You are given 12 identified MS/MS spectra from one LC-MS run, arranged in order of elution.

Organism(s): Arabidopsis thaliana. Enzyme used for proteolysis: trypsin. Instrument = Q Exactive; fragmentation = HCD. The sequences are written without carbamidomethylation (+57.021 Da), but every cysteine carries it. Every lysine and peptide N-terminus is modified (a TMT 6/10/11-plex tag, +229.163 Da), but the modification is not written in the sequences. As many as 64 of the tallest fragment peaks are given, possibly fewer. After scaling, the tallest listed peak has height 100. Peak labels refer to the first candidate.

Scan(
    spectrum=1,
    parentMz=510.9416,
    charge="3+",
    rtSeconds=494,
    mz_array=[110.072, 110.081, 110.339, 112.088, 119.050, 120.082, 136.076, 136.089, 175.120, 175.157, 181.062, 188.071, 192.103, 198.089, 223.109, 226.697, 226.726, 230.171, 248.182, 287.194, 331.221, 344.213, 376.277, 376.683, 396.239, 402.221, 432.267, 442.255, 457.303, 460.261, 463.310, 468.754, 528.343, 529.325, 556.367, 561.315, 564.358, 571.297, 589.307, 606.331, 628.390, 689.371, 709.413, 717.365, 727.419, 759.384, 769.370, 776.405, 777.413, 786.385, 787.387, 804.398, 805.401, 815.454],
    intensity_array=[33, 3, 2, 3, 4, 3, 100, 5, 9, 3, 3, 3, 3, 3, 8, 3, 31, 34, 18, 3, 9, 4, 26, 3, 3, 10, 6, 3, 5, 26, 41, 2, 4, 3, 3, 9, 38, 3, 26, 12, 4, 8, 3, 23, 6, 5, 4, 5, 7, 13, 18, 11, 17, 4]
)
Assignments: 376.277 (y1), 463.310 (y2), 564.358 (y3), 727.419 (y4), 331.221 (b1), 460.261 (b2), 589.307 (b3), 717.365 (b4), 804.398 (b5), 709.413 (y4-H2O), 442.255 (b2-H2O), 571.297 (b3-H2O), 786.385 (b5-H2O), 432.267 (a2), 561.315 (a3), 689.371 (a4), 776.405 (a5), 136.076 (Y immonium), 230.171 (whole tag)
Shortlist:
  TEEQSYTSK (probable)
Theoretical neutral mass: 1529.7979 Da

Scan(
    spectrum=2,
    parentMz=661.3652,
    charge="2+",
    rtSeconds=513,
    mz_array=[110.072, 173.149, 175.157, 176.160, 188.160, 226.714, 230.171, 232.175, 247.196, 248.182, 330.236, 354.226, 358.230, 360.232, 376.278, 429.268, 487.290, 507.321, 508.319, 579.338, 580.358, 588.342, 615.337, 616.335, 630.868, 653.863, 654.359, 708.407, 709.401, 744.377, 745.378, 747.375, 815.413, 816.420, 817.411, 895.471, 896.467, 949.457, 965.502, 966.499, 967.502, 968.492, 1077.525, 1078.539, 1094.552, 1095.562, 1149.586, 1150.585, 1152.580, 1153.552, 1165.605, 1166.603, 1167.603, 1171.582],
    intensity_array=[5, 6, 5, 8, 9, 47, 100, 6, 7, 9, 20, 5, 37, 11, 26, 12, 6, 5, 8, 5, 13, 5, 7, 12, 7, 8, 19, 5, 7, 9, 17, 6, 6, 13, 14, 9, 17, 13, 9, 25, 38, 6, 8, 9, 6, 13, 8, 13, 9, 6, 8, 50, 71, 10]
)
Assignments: 376.278 (y1), 507.321 (y2), 358.230 (b1), 429.268 (b2), 615.337 (b4), 744.377 (b5), 815.413 (b6), 330.236 (a1), 230.171 (whole tag)
Shortlist:
  QAGEEAMK (probable)
Theoretical neutral mass: 1320.7113 Da

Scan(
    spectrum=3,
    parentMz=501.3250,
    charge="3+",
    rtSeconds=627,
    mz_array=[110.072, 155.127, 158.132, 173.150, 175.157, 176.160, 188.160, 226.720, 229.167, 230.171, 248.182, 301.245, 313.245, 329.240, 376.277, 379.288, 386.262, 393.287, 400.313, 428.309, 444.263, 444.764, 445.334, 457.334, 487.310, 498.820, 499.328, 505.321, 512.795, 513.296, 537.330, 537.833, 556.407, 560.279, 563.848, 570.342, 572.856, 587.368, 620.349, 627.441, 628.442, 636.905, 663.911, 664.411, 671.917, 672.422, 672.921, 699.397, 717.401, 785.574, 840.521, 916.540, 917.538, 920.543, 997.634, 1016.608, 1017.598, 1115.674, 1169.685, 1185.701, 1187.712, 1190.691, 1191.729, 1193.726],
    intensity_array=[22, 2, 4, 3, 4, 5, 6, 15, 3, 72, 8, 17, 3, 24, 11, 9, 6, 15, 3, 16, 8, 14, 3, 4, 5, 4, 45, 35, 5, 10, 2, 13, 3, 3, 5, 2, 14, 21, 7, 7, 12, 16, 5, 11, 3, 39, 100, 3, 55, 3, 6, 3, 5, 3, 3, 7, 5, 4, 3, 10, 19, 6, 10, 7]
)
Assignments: 376.277 (y1), 505.321 (y2), 620.349 (y3), 717.401 (y4), 537.833 (y5 2+), 587.368 (y6 2+), 329.240 (b1), 428.309 (b2), 785.574 (b3), 393.287 (b3 2+), 499.328 (b5 2+), 563.848 (b6 2+), 487.310 (y2-H2O), 699.397 (y4-H2O), 301.245 (a1), 400.313 (a2), 570.342 (int(KPD)), 230.171 (whole tag)
Shortlist:
  VVKPDEK (probable)
Theoretical neutral mass: 1500.9484 Da

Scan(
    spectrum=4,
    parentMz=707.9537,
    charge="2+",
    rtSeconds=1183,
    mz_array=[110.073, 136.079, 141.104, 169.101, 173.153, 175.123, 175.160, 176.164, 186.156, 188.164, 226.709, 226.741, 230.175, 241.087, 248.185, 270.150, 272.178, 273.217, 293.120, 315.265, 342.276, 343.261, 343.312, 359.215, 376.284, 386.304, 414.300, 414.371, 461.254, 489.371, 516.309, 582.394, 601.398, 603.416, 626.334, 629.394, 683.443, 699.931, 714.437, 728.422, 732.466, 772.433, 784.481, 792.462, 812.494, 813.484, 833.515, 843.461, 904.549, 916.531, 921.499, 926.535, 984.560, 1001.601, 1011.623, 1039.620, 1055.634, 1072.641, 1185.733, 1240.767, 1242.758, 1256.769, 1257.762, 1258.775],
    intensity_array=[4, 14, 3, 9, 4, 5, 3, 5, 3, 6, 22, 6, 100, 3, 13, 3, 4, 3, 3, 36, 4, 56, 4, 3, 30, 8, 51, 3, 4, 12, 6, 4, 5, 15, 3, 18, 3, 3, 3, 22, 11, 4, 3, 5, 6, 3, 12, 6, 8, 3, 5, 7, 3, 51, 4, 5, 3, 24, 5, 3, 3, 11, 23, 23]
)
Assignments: 376.284 (y1), 489.371 (y2), 603.416 (y3), 732.466 (y4), 833.515 (y5), 904.549 (y6), 1001.601 (y7), 1072.641 (y8), 343.261 (b1), 414.300 (b2), 582.394 (b4), 683.443 (b5), 812.494 (b6), 926.535 (b7), 1039.620 (b8), 315.265 (a1), 386.304 (a2), 1011.623 (a8), 141.104 (int(AP-CO)), 169.101 (int(AP)), 270.150 (int(PAT)), 626.334 (int(PATENL)), 230.175 (whole tag), 813.484 (b6 M+1)
Shortlist:
  IAPATENLK (confident)
Theoretical neutral mass: 1413.8597 Da

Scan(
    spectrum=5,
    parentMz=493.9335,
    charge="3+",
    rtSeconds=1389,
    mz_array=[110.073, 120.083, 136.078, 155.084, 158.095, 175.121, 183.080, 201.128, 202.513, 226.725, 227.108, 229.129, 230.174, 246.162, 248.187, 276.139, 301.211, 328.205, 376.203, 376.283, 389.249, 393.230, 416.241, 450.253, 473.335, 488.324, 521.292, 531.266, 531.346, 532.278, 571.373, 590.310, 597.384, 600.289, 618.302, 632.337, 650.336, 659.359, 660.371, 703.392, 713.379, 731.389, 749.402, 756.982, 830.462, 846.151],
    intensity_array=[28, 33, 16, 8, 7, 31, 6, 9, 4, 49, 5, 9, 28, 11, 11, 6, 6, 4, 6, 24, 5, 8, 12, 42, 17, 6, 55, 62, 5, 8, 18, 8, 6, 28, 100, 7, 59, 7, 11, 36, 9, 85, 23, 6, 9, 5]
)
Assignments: 175.121 (y1), 246.162 (y2), 393.230 (y3), 450.253 (y4), 521.292 (y5), 650.336 (y6), 749.402 (y7), 301.211 (b1), 416.241 (b2), 531.266 (b3), 618.302 (b4), 731.389 (b5), 830.462 (b6), 158.095 (y1-NH3), 229.129 (y2-NH3), 376.203 (y3-NH3), 600.289 (b4-H2O), 713.379 (b5-H2O), 590.310 (a4), 703.392 (a5), 201.128 (int(SL)), 276.139 (int(AGF)), 120.083 (F immonium), 230.174 (whole tag), 532.278 (b3 M+1)
Shortlist:
  ADDSLVEAGFAR (confident)
Theoretical neutral mass: 1478.7568 Da

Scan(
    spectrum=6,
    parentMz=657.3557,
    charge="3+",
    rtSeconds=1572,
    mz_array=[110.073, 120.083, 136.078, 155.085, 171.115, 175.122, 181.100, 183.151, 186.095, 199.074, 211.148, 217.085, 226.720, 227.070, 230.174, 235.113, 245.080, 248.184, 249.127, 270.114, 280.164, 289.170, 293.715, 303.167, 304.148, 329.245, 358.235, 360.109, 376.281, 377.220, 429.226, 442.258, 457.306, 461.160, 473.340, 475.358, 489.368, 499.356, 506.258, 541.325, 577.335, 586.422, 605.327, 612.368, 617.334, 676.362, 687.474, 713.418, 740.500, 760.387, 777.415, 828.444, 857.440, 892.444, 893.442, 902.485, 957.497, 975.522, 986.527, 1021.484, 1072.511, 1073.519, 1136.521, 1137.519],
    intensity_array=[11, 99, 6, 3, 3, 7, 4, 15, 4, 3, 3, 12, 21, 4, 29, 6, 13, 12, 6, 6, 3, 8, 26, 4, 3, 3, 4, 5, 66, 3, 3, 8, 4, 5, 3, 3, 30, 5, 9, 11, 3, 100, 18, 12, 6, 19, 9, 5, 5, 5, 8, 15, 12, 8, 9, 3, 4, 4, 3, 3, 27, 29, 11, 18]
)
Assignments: 376.281 (y1), 489.368 (y2), 586.422 (y3), 293.715 (y3 2+), 687.474 (y4), 506.258 (b2), 605.327 (b3), 676.362 (b4), 777.415 (b5), 892.444 (b6), 1021.484 (b7), 1136.521 (b8), 442.258 (b2-CH4SO), 541.325 (b3-CH4SO), 612.368 (b4-CH4SO), 713.418 (b5-CH4SO), 828.444 (b6-CH4SO), 957.497 (b7-CH4SO), 1072.511 (b8-CH4SO), 577.335 (a3), 171.115 (int(VA)), 183.151 (int(PI-CO)), 199.074 (int(TD-H2O)), 211.148 (int(PI)), 217.085 (int(TD)), 227.070 (int(DE-H2O)), 245.080 (int(DE)), 249.127 (int(FT)), 360.109 (int(DED)), 461.160 (int(TDED)), 120.083 (F immonium), 230.174 (whole tag), 1073.519 (b8-CH4SO M+1)
Shortlist:
  M[Oxidation]EVATDEDFTPIK (confident)
Theoretical neutral mass: 1969.0120 Da

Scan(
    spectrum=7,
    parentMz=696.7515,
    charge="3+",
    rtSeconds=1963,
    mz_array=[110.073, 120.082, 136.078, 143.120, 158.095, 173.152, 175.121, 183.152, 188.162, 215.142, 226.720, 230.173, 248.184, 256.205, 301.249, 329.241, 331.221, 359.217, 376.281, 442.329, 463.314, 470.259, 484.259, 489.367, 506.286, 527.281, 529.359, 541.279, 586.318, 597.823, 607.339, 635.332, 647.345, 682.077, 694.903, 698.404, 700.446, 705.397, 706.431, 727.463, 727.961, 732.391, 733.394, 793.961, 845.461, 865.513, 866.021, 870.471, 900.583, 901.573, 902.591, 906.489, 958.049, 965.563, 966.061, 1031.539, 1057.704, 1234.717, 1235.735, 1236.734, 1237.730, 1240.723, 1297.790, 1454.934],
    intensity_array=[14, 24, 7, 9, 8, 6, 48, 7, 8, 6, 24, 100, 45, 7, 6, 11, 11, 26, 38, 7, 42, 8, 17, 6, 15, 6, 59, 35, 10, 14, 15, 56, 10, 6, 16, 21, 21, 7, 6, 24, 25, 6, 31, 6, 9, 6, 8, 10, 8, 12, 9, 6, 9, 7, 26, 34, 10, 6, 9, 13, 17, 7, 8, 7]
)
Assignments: 175.121 (y1), 700.446 (y6), 1057.704 (y7), 529.359 (y7 2+), 727.463 (y11 2+), 865.513 (y13 2+), 359.217 (b1), 506.286 (b2), 635.332 (b3), 732.391 (b4), 845.461 (b5), 1031.539 (b7), 694.903 (b8 2+), 793.961 (b10 2+), 158.095 (y1-NH3), 331.221 (a1), 607.339 (a3), 120.082 (F immonium), 230.173 (whole tag), 727.961 (y11 2+ M+1), 866.021 (y13 2+ M+1)
Shortlist:
  EFEPLADKPTLTLR (confident)
Theoretical neutral mass: 2087.2032 Da

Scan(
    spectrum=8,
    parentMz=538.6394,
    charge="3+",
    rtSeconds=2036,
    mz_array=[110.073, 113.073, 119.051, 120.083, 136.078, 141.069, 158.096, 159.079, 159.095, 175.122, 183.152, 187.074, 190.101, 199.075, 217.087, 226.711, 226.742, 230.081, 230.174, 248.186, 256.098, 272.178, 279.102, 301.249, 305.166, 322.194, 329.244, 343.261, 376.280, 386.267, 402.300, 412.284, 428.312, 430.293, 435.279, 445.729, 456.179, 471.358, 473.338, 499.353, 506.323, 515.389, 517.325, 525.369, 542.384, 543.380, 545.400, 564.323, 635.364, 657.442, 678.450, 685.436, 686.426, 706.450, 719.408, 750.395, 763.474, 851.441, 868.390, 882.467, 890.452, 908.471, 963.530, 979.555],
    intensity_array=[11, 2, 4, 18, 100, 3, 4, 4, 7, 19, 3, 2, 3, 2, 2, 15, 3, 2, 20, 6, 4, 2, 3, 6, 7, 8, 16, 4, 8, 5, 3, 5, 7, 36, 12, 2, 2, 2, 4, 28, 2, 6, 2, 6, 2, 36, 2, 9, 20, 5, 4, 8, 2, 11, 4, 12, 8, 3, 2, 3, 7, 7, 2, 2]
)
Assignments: 175.122 (y1), 322.194 (y2), 435.279 (y3), 564.323 (y4), 635.364 (y5), 750.395 (y6), 851.441 (y7), 908.471 (y8), 329.244 (b1), 430.293 (b2), 543.380 (b3), 706.450 (b4), 763.474 (b5), 979.555 (b7), 158.096 (y1-NH3), 305.166 (y2-NH3), 890.452 (y8-H2O), 445.729 (y8-H2O 2+), 412.284 (b2-H2O), 525.369 (b3-H2O), 301.249 (a1), 402.300 (a2), 515.389 (a3), 678.450 (a4), 141.069 (int(GT-H2O)), 159.079 (int(GT)), 187.074 (int(DA)), 199.075 (int(TD-H2O)), 217.087 (int(TD)), 120.083 (F immonium), 136.078 (Y immonium), 230.174 (whole tag)
Shortlist:
  VTLYGTDAEIFR (confident)
Theoretical neutral mass: 1612.8664 Da

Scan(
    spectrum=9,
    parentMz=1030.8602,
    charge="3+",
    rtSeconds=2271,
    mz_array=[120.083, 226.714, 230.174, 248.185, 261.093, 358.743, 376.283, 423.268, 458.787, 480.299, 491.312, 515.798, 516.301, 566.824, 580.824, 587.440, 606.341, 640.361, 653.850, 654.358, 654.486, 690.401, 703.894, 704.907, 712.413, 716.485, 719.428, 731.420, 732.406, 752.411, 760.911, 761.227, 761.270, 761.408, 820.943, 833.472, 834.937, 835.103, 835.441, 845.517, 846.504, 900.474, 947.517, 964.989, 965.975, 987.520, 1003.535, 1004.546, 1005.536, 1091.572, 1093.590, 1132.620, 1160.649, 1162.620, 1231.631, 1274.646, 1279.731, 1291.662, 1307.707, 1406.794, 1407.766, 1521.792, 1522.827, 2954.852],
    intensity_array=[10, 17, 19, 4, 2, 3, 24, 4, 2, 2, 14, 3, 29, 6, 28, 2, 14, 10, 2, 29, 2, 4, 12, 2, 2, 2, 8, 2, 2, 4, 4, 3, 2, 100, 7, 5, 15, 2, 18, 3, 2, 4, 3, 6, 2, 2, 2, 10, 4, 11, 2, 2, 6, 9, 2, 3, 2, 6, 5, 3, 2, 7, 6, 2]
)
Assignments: 376.283 (y1), 491.312 (y2), 606.341 (y3), 719.428 (y4), 833.472 (y5), 947.517 (y6), 1004.546 (y7), 1091.572 (y8), 1162.620 (y9), 1291.662 (y10), 965.975 (y15 2+), 587.440 (b1), 716.485 (b2), 358.743 (b2 2+), 423.268 (b3 2+), 458.787 (b4 2+), 516.301 (b5 2+), 1160.649 (b6), 580.824 (b6 2+), 1307.707 (b7), 654.358 (b7 2+), 1406.794 (b8), 703.894 (b8 2+), 1521.792 (b9), 761.408 (b9 2+), 834.937 (b10 2+), 900.474 (b11 2+), 964.989 (b12 2+), 987.520 (y7-NH3), 1274.646 (y10-NH3), 752.411 (b9-H2O 2+), 1279.731 (a7), 261.093 (int(ME)), 120.083 (F immonium), 230.174 (whole tag), 835.441 (b10 2+ M+1), 1005.536 (y7 M+1)
Shortlist:
  KEEADEFVDFMEASGNNLDDK (confident)
Theoretical neutral mass: 3089.5108 Da

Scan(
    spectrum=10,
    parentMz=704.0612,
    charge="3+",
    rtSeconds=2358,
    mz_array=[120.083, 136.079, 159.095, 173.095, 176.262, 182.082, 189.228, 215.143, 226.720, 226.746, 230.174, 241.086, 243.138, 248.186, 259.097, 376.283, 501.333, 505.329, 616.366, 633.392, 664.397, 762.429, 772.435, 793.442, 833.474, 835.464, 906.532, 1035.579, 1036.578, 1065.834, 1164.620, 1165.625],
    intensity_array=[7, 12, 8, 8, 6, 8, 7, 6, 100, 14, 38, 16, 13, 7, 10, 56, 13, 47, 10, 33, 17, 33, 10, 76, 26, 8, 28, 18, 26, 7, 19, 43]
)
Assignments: 376.283 (y1), 505.329 (y2), 633.392 (y3), 762.429 (y4), 833.474 (y5), 501.333 (b3), 664.397 (b4), 793.442 (b5), 906.532 (b6), 1035.579 (b7), 1164.620 (b8), 616.366 (y3-NH3), 215.143 (int(EL-CO)), 241.086 (int(EE-H2O)), 243.138 (int(EL)), 259.097 (int(EE)), 136.079 (Y immonium), 230.174 (whole tag)
Shortlist:
  TLGYELEEIAEQEK (confident)
Theoretical neutral mass: 2109.1247 Da

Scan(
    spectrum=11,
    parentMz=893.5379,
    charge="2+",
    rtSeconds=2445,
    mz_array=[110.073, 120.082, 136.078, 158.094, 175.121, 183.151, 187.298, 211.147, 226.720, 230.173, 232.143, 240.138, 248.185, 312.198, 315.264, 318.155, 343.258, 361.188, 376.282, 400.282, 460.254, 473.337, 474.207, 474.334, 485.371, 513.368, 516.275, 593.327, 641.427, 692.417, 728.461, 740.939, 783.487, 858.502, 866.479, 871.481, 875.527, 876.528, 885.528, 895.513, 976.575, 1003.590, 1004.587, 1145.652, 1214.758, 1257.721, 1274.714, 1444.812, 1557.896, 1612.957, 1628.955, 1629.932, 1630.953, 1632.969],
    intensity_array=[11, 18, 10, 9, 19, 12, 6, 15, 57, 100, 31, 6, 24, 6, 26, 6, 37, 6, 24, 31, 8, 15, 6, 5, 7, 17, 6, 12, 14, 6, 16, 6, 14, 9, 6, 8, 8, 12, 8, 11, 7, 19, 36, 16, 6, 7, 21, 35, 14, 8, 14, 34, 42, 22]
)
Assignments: 175.121 (y1), 232.143 (y2), 361.188 (y3), 460.254 (y4), 783.487 (y7), 1145.652 (y10), 343.258 (b1), 400.282 (b2), 513.368 (b3), 641.427 (b4), 728.461 (b5), 875.527 (b6), 1003.590 (b7), 158.094 (y1-NH3), 858.502 (b6-NH3), 315.264 (a1), 485.371 (a3), 120.082 (F immonium), 230.173 (whole tag)
Shortlist:
  LGIQSFQPILVEGR (confident)
Theoretical neutral mass: 1785.0352 Da

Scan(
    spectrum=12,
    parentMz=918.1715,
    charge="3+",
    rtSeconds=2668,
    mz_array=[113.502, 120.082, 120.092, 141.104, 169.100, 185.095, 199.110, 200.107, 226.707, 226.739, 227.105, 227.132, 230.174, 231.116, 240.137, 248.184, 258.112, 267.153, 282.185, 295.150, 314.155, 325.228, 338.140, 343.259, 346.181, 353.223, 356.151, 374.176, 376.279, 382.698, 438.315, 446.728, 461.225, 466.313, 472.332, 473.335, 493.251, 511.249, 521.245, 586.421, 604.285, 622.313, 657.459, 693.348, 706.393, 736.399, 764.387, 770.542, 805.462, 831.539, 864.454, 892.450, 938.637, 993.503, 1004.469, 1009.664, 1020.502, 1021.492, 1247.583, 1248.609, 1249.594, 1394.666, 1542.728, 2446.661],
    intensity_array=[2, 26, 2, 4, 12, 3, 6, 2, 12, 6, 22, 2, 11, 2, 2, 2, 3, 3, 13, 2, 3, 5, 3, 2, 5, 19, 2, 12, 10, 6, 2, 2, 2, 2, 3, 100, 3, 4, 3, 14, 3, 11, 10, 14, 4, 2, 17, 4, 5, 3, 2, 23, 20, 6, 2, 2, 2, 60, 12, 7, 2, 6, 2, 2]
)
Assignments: 376.279 (y1), 473.335 (y2), 586.421 (y3), 657.459 (y4), 770.542 (y5), 938.637 (y7), 1009.664 (y8), 622.313 (b4), 693.348 (b5), 764.387 (b6), 892.450 (b7), 1021.492 (b8), 1247.583 (b10), 1394.666 (b11), 1004.469 (b8-NH3), 736.399 (a6), 864.454 (a7), 993.503 (a8), 141.104 (int(AP-CO)), 169.100 (int(AP)), 199.110 (int(EP-CO)), 200.107 (int(AQ)), 227.105 (int(EP)), 240.137 (int(APA)), 258.112 (int(QE)), 267.153 (int(FF-CO)), 282.185 (int(PAL)), 295.150 (int(FF)), 338.140 (int(EPE-H2O)), 353.223 (int(APAL)), 356.151 (int(EPE)), 374.176 (int(PEF)), 466.313 (int(PALAI)), 521.245 (int(PEFF)), 120.082 (F immonium), 230.174 (whole tag)
Shortlist:
  GYGDAAQEPEFFTTAPALAIPK (confident)
Theoretical neutral mass: 2751.4525 Da